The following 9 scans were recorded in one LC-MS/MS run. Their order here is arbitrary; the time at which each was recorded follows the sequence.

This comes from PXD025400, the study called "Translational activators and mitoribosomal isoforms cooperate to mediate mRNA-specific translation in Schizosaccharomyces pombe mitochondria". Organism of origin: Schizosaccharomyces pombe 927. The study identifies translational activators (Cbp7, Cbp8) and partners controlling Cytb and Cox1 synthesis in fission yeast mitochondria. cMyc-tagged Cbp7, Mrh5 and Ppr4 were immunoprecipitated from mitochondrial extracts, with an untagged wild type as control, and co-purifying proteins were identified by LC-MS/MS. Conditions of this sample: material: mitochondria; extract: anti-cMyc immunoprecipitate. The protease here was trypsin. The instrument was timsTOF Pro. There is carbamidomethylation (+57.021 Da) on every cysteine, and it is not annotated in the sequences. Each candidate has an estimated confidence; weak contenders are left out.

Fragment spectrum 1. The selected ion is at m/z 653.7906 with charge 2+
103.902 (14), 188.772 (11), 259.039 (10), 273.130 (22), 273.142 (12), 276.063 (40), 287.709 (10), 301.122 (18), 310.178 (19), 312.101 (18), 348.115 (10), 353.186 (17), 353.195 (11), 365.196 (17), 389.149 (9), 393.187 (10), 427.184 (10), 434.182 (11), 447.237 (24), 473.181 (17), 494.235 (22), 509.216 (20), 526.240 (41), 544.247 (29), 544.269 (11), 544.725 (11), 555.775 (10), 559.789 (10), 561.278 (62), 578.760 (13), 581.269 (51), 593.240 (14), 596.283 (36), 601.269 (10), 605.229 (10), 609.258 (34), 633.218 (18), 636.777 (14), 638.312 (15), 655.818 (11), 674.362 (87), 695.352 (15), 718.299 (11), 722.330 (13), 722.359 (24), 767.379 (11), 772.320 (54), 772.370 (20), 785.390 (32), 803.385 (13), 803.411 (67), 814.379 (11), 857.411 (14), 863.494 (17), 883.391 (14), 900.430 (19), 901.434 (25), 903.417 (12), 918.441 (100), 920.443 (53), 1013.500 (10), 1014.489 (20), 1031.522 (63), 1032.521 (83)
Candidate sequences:
* DCLDEINHYK 99%
Ions assigned:
| m/z | ion |
|---|---|
| 276.06 | b2 |
| 310.18 | y2 |
| 365.20 | int(INH) |
| 389.15 | b3 |
| 447.24 | y3 |
| 494.24 | int(EINH) |
| 544.25 | y4-NH3 |
| 561.28 | y4 |
| 596.28 | y9²⁺ |
| 605.23 | a5 |
| 633.22 | b5 |
| 674.36 | y5 |
| 785.39 | y6-H2O |
| 803.41 | y6 |
| 900.43 | y7-H2O |
| 918.44 | y7 |
| 1013.50 | y8-H2O |
| 1014.49 | y8-NH3 |
| 1031.52 | y8 |
Elution time: 49.6 minutes

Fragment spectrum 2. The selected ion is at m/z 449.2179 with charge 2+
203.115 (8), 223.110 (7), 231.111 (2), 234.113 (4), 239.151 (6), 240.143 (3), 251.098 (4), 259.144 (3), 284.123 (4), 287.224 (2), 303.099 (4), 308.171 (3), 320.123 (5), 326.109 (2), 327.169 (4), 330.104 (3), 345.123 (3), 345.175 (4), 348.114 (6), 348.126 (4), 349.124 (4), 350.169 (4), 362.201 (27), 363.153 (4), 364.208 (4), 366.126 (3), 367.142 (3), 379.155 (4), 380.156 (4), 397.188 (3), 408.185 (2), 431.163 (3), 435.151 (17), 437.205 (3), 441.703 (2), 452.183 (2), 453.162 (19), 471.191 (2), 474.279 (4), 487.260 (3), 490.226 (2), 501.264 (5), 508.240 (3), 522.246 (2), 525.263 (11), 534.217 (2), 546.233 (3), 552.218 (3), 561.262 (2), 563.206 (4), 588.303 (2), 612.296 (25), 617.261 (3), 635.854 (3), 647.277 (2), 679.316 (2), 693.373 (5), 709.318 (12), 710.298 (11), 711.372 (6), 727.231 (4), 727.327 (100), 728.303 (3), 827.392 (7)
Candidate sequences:
* AVDSYSQK 99%
Ions assigned:
| m/z | ion |
|---|---|
| 345.18 | y3-NH3 |
| 362.20 | y3 |
| 453.16 | int(DSYS) |
| 508.24 | y4-NH3 |
| 525.26 | y4 |
| 612.30 | y5 |
| 709.32 | y6-H2O |
| 710.30 | y6-NH3 |
| 727.33 | y6 |
Elution time: 13.5 minutes

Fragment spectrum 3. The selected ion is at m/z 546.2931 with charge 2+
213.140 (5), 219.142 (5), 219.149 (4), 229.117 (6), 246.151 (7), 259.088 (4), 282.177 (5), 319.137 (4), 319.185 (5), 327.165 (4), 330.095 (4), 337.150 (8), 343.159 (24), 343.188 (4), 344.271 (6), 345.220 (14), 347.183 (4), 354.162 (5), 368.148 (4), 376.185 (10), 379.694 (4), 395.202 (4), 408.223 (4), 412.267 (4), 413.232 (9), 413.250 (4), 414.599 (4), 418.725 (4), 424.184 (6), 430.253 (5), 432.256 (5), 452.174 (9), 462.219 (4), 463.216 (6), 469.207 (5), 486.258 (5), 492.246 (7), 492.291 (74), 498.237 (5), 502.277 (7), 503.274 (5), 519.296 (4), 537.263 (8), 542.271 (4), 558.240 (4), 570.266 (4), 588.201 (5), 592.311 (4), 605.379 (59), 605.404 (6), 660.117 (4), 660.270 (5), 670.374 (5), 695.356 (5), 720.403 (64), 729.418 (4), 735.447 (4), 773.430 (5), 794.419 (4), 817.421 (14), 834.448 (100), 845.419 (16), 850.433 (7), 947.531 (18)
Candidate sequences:
* GSLNDLFVAR 99%
Ions assigned:
| m/z | ion |
|---|---|
| 229.12 | int(DL) |
| 343.16 | int(LND) |
| 345.22 | y3 |
| 376.19 | int(DLF) |
| 469.21 | b5-H2O |
| 492.29 | y4 |
| 605.38 | y5 |
| 720.40 | y6 |
| 817.42 | y7-NH3 |
| 834.45 | y7 |
| 947.53 | y8 |
Elution time: 70.1 minutes

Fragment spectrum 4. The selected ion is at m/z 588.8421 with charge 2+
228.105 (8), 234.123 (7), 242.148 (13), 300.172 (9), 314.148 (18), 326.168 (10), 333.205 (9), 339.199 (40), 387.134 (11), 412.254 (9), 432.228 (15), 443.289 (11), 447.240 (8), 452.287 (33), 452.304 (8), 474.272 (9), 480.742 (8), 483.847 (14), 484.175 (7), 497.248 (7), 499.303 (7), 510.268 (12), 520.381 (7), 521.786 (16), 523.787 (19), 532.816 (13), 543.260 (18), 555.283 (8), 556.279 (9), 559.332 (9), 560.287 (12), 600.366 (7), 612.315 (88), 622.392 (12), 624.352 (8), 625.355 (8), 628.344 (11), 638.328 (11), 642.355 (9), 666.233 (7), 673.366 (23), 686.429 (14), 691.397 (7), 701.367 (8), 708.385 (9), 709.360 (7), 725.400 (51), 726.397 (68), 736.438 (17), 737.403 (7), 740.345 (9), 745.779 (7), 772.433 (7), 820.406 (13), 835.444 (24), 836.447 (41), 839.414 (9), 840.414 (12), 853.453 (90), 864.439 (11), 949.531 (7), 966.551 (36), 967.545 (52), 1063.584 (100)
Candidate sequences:
* LPIQLGNFFK 99%
Ions assigned:
| m/z | ion |
|---|---|
| 242.15 | int(IQ) |
| 412.25 | int(IQLG) |
| 452.29 | b4 |
| 523.79 | y9-NH3²⁺ |
| 555.28 | y4 |
| 612.32 | y5 |
| 622.39 | b6 |
| 708.39 | y6-NH3 |
| 725.40 | y6 |
| 736.44 | b7 |
| 836.45 | y7-NH3 |
| 853.45 | y7 |
| 949.53 | y8-NH3 |
| 966.55 | y8 |
| 1063.58 | y9 |
Elution time: 89.8 minutes

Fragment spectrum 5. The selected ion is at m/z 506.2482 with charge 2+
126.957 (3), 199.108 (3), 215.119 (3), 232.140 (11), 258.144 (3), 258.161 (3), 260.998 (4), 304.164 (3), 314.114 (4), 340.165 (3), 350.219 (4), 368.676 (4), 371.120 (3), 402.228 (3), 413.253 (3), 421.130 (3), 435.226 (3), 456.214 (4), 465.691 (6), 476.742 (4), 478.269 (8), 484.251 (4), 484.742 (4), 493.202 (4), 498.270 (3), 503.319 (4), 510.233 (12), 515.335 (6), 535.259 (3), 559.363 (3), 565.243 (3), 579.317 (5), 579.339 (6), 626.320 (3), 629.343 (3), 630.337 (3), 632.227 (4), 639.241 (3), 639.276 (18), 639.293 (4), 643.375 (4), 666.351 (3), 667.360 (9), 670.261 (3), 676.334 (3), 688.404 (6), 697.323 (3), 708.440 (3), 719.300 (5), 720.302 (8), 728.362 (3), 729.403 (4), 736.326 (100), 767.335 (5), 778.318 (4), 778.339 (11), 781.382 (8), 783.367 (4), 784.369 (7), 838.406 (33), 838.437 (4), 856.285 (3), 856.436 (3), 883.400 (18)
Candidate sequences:
* KFPEYDGR 99%
Ions assigned:
| m/z | ion |
|---|---|
| 232.14 | y2 |
| 258.16 | b2-H2O |
| 484.25 | b4-H2O |
| 493.20 | y4-NH3 |
| 510.23 | y4 |
| 639.28 | y5 |
| 719.30 | y6-NH3 |
| 736.33 | y6 |
| 883.40 | y7 |
Elution time: 36.8 minutes

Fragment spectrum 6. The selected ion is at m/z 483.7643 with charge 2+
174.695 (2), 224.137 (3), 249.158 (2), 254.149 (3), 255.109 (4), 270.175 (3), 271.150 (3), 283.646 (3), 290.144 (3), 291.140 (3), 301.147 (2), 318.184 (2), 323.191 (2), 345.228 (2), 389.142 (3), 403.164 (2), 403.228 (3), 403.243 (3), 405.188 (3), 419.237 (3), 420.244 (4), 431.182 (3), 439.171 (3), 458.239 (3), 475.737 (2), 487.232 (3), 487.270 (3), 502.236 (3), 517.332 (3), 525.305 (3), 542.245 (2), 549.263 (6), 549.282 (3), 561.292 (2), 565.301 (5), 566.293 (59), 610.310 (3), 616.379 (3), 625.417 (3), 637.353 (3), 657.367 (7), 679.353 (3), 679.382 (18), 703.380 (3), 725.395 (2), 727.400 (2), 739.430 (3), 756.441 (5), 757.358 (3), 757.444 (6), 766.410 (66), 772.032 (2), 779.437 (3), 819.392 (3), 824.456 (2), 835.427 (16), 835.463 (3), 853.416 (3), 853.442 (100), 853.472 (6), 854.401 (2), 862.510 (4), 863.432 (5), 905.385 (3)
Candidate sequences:
* ISSIYLDR 99%
Ions assigned:
| m/z | ion |
|---|---|
| 283.65 | y4²⁺ |
| 290.14 | y2 |
| 403.23 | y3 |
| 549.26 | y4-NH3 |
| 566.29 | y4 |
| 679.38 | y5 |
| 766.41 | y6 |
| 835.43 | y7-H2O |
| 853.44 | y7 |
Elution time: 53.4 minutes

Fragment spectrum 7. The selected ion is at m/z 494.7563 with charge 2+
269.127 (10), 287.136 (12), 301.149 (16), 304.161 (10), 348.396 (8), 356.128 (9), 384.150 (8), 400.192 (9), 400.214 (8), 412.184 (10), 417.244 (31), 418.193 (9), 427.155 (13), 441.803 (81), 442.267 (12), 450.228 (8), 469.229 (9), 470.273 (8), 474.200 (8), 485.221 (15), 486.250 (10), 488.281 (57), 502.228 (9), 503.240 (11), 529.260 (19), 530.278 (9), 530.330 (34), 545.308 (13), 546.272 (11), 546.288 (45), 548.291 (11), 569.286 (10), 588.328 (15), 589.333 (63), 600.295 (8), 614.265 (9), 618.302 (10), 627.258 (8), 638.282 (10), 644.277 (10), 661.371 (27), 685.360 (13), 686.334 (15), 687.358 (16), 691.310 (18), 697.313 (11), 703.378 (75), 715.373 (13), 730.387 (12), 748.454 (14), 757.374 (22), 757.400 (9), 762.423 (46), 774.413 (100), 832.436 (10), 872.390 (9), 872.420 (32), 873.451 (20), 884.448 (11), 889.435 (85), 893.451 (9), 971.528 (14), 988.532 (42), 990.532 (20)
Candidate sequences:
* VDANTAIER 99%
Ions assigned:
| m/z | ion |
|---|---|
| 287.14 | y2-NH3 |
| 304.16 | y2 |
| 400.21 | y3-NH3 |
| 417.24 | y3 |
| 470.27 | y4-H2O |
| 486.25 | precursor-NH3²⁺ |
| 488.28 | y4 |
| 589.33 | y5 |
| 685.36 | b7 |
| 686.33 | y6-NH3 |
| 703.38 | y6 |
| 757.37 | y7-NH3 |
| 774.41 | y7 |
| 872.42 | y8-NH3 |
| 889.44 | y8 |
Elution time: 35.9 minutes

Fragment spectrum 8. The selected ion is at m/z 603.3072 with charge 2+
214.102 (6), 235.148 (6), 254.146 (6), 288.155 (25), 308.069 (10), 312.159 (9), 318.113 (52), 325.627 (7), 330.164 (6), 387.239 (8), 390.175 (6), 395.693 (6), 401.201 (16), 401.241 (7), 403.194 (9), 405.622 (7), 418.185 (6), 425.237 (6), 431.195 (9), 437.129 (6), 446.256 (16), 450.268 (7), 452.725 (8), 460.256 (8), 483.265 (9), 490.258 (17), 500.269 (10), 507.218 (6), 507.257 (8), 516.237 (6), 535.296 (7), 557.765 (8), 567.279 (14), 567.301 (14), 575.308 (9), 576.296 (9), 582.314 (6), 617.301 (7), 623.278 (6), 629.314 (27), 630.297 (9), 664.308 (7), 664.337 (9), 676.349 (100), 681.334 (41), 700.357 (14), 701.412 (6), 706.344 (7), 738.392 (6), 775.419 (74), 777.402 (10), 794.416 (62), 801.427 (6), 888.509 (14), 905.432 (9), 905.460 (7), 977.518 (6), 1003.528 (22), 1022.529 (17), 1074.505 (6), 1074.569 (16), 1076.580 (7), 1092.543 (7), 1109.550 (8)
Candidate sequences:
* MADLVTEAVEK 99%
Ions assigned:
| m/z | ion |
|---|---|
| 288.16 | y5²⁺ |
| 318.11 | b3 |
| 330.16 | y6-NH3²⁺ |
| 401.20 | int(VTEA) |
| 431.20 | b4 |
| 446.26 | y4 |
| 575.31 | y5 |
| 676.35 | y6 |
| 775.42 | y7 |
| 888.51 | y8 |
| 1003.53 | y9 |
| 1074.57 | y10 |
Elution time: 61.6 minutes

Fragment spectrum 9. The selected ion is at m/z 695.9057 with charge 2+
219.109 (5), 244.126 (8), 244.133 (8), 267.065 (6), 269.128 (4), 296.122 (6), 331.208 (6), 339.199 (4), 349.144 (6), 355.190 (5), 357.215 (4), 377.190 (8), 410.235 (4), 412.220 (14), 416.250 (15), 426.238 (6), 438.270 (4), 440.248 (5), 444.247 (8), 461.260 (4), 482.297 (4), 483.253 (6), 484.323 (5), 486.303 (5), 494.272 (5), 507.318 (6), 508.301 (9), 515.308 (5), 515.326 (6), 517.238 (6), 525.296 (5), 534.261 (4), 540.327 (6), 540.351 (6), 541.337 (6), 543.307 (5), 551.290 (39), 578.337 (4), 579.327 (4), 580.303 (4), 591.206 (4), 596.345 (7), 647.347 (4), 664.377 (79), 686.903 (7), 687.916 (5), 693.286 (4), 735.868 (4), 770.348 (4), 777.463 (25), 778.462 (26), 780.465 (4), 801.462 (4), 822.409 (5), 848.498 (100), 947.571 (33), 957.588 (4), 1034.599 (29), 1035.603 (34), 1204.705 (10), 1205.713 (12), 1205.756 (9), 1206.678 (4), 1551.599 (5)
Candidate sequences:
* SVGLSVALIGYGVR 99%
Ions assigned:
| m/z | ion |
|---|---|
| 244.13 | b3 |
| 331.21 | y3 |
| 339.20 | b4-H2O |
| 357.22 | b4 |
| 416.25 | a5 |
| 426.24 | b5-H2O |
| 444.25 | b5 |
| 494.27 | y4 |
| 525.30 | b6-H2O |
| 534.26 | y5-NH3 |
| 543.31 | b6 |
| 551.29 | y5 |
| 596.35 | b7-H2O |
| 647.35 | y6-NH3 |
| 664.38 | y6 |
| 686.90 | precursor-H2O²⁺ |
| 777.46 | y7 |
| 848.50 | y8 |
| 947.57 | y9 |
| 1034.60 | y10 |
| 1035.60 | y10 iso1 |
| 1204.71 | y12 |
| 1205.71 | y12 iso1 |
Elution time: 84.8 minutes